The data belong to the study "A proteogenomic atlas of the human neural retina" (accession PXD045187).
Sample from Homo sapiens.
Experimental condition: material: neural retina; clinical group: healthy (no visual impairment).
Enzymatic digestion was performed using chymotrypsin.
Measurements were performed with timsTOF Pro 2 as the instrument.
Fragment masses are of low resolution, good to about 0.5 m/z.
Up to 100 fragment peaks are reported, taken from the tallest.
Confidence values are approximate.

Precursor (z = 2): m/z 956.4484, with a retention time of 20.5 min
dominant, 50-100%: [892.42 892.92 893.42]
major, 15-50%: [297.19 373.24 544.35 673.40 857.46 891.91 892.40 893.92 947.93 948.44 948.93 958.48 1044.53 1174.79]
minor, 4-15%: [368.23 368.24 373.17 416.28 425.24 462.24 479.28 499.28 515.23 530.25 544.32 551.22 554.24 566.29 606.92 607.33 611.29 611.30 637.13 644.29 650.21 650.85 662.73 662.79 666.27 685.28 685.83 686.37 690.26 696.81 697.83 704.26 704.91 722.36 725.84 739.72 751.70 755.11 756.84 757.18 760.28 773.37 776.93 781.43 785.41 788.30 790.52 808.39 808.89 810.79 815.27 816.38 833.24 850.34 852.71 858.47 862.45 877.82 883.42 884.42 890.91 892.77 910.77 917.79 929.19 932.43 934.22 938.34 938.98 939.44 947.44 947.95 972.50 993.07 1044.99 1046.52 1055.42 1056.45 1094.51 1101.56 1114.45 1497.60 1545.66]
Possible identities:
* GAPAAGGEEEWGQQQRQL (confidence 99%)
PTMs: none
Molecular formula: C80H122N26O29
Error: -2.5 ppm
Share of listed intensity explained: 23%
Backbone bonds with an ion: 8 of 17
Source protein: Protein HEXIM1 (HEXIM1, O94992)
Residues: 131-148
Precursor neutral mass: 1910.882 Da
Stretches of unproven order: G1-A2, P3-A4, G7-E8, E9-W11, G12-Q14, R16-L18
Identified fragments: 297.19 (b4), 368.23 (b5), 416.28 (y3), 425.24 (b6), 544.35 (y4), 611.30 (b8), 722.36 (b9-H2O), 808.39 (y14²⁺), 857.46 (y7), 858.47 (y7 13C), 892.92 (y16²⁺), 947.93 (parent-H2O²⁺), 1055.42 (b11), 1094.51 (b12-H2O)